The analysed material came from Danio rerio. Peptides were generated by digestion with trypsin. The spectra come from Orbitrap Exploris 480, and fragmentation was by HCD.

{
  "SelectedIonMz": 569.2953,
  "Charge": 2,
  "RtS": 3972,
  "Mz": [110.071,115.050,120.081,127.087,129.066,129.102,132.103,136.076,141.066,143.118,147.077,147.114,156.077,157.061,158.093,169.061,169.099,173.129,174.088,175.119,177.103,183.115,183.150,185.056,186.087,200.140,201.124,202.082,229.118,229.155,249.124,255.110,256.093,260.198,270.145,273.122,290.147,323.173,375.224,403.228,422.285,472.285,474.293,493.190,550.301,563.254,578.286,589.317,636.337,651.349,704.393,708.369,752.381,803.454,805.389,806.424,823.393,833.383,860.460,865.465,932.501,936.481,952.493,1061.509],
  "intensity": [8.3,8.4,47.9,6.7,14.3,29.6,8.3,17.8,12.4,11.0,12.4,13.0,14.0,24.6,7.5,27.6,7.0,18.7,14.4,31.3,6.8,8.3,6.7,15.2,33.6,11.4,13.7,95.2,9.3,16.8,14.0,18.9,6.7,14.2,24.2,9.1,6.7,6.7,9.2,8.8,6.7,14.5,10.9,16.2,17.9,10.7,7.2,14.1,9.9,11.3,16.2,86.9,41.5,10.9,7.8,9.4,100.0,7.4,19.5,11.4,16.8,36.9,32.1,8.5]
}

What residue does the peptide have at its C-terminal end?
Lysine, i.e. K.

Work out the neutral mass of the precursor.
Computed: 1136.576 Da. Method: (m/z − 1.00728) × 2.

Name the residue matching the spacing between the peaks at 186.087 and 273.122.
That is a gap of 87.035, so it matches serine (S) (residue mass 87.032).

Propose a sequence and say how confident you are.
GQSIYDVDLK
Confidence: near certain, 99%

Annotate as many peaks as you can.
129.102	y1-H2O
136.076	immonium Y
147.114	y1
158.093	a2
169.061	b2-NH3
186.087	b2
255.110	b3-H2O
256.093	b3-NH3
260.198	y2
273.122	b3
375.224	y3
474.293	y4
493.190	int(YDVD)
589.317	y5
752.381	y6
865.465	y7
952.493	y8
Another precursor seems to contribute: SNIDGTFLDR (2+), giving y1 175.119, b2 202.082, y2 290.147, y3 403.228, y4 550.301, y5 651.349, y6 708.369, y7 823.393, y8 936.481